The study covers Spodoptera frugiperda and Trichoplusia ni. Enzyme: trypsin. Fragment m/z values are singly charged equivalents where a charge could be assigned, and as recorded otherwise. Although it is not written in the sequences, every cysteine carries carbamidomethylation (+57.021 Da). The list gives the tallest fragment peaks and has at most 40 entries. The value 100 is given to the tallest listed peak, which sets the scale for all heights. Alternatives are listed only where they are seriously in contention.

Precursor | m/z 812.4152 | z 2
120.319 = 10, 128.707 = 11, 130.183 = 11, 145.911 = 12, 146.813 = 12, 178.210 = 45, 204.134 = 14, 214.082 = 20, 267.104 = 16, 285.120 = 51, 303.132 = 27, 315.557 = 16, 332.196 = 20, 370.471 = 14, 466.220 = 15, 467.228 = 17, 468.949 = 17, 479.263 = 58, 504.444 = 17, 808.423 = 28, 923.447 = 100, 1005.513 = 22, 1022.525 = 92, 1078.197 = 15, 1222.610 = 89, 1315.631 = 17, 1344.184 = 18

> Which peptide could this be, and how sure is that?
GSSAVSIVN(+0.98)SEIFQGK (99%)

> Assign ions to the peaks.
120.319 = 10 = n/a, 128.707 = 11 = n/a, 130.183 = 11 = n/a, 145.911 = 12 = n/a, 146.813 = 12 = n/a, 178.210 = 45 = n/a, 204.134 = 14 = y2, 214.082 = 20 = b3-H2O, 267.104 = 16 = n/a, 285.120 = 51 = b4-H2O, 303.132 = 27 = b4, 315.557 = 16 = n/a, 332.196 = 20 = y3, 370.471 = 14 = n/a, 466.220 = 15 = n/a, 467.228 = 17 = n/a, 468.949 = 17 = n/a, 479.263 = 58 = y4, 504.444 = 17 = n/a, 808.423 = 28 = y7, 923.447 = 100 = y8, 1005.513 = 22 = n/a, 1022.525 = 92 = y9, 1078.197 = 15 = n/a, 1222.610 = 89 = y11, 1315.631 = 17 = n/a, 1344.184 = 18 = n/a

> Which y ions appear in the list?
y2, y3, y4, y7, y8, y9 and y11.

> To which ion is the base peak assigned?
The signal at m/z 923.447 corresponds to y8, namely the last 8 residues (NSEIFQGK), charge 1+.